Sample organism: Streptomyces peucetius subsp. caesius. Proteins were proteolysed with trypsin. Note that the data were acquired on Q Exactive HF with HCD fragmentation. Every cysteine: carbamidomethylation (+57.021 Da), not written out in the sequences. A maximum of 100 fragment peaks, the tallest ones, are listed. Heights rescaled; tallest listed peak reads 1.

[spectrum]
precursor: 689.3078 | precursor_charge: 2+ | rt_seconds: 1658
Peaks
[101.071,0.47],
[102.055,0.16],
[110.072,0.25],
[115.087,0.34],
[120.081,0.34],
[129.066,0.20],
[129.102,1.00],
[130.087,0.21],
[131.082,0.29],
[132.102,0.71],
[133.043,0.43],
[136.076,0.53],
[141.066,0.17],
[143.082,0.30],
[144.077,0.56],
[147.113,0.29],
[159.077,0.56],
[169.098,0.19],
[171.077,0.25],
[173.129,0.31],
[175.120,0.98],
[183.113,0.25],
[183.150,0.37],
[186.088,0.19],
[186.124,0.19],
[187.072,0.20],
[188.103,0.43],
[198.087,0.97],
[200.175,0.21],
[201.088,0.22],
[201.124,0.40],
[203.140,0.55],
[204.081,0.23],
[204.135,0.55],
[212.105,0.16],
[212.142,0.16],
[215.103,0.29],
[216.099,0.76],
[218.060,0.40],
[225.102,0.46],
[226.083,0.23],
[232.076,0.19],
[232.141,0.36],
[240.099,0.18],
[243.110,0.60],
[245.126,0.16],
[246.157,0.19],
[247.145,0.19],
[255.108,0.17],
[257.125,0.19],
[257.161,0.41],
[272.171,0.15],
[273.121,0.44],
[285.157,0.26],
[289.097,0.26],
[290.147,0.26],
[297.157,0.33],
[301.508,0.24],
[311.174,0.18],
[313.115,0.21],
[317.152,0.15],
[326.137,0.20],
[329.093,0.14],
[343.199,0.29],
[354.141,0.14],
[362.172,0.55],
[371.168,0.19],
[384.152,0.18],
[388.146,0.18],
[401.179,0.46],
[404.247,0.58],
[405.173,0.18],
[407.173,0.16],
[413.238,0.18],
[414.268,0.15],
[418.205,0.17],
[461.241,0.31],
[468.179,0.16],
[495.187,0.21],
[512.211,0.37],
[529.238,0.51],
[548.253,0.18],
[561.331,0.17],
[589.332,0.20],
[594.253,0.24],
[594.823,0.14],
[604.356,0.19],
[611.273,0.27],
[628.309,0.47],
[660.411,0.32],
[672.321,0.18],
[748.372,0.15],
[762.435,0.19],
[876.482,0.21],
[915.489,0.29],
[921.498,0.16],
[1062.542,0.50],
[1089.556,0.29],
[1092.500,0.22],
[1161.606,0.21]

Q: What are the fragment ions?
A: y_1 at 132.102, y_2 at 203.140, y_5 at 548.253, b_2 at 159.077, b_3 at 273.121, b_4 at 401.179, b_5 at 529.238, b_6 at 628.309, b_2-H2O at 141.066, b_3-H2O at 255.108, b_4-NH3 at 384.152, b_5-NH3 at 512.211, a_2 at 131.082, a_3 at 245.126, imm Q at 101.071, imm C(cam) at 133.043

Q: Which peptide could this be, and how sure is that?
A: SANQQVDSQGCAL
Estimated probability: 99%

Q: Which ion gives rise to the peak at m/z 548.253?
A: m/z 548.253 = y_5; the last 5 residues (QGCAL), charge 1+.

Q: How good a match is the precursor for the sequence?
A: Theory gives m/z 689.3068; the error is then +1.5 ppm.